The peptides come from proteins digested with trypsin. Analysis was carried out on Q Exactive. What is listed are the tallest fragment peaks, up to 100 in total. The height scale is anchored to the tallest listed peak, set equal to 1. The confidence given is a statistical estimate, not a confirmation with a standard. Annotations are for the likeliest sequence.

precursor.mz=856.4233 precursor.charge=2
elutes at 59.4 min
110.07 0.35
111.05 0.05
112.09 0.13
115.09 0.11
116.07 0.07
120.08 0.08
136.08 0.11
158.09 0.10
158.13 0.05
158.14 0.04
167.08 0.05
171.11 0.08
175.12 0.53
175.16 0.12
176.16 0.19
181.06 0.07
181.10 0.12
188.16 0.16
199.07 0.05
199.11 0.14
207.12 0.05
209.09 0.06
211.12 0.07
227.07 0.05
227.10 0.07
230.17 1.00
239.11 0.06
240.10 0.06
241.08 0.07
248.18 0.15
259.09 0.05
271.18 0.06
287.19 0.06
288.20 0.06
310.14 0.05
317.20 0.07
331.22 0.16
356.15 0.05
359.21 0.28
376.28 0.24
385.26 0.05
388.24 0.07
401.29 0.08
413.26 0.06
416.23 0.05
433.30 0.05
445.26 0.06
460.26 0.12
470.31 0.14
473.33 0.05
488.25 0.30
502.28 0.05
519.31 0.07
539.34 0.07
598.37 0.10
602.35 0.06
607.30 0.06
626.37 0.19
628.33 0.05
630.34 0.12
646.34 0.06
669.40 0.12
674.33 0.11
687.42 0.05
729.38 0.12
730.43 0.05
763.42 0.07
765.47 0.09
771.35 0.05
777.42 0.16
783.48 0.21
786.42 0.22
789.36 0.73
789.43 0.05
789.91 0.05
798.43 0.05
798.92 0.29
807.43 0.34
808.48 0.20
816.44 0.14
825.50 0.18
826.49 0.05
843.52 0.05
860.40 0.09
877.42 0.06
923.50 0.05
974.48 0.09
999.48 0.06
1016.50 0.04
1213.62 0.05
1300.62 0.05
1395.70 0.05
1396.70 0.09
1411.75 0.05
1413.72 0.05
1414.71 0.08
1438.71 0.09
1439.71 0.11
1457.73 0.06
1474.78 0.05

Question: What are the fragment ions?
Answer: 230.17 = whole tag | 789.36 = b4 | 175.12 = y1 | 807.43 = parent-H3PO4++ | 488.25 = b2 | 359.21 = b1 | 825.50 = y7-H3PO4 | 331.22 = a1 | 470.31 = y4-H3PO4 | 112.09 = immonium R-NH3 | 460.26 = a2 | 674.33 = b3 | 158.09 = y1-NH3 | 598.37 = y5-H3PO4 | 860.40 = b5 | 401.29 = y3 | 271.18 = y2-NH3 | 288.20 = y2 | 413.26 = y7-H3PO4++ | 646.34 = a3 | 607.30 = b8-H3PO4++ | 999.48 = b6-NH3 | 771.35 = b4-H2O | 628.33 = y10-H3PO4++ | 1016.50 = b6

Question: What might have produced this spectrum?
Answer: [TMT6plex]-EEWDARQS[Phospho]IIR, probability 99%

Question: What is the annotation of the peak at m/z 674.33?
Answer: The annotation at m/z 674.33 is b3, which stands for the first 3 residues (EEW), charge 1+.

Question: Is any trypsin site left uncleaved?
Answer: 1 skipped, after R6.